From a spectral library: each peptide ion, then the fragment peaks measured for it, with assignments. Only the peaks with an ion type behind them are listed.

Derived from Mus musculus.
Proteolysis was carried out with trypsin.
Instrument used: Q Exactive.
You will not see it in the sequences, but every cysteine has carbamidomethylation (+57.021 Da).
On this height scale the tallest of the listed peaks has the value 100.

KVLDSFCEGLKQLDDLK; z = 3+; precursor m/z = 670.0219
147.113	63	y1
211.145	13	b2-NH3
228.171	6	b2
242.186	16	y2-H2O
260.197	100	y2
341.254	6	b3
344.146	6	int(LDD)
375.224	27	y3
456.282	7	b4
490.252	7	y4
603.334	11	y5
664.346	6	prec-NH3³⁺
731.392	16	y6
776.887	18	y13²⁺
777.392	21	y13²⁺ isotope
834.399	20	y14²⁺
859.487	21	y7
874.930	15	b15²⁺
890.942	24	y15²⁺
891.445	51	y15²⁺ isotope
940.476	17	y16²⁺
1029.591	20	y9
1158.632	7	y10
1318.668	12	y11
Estimated probability: 99%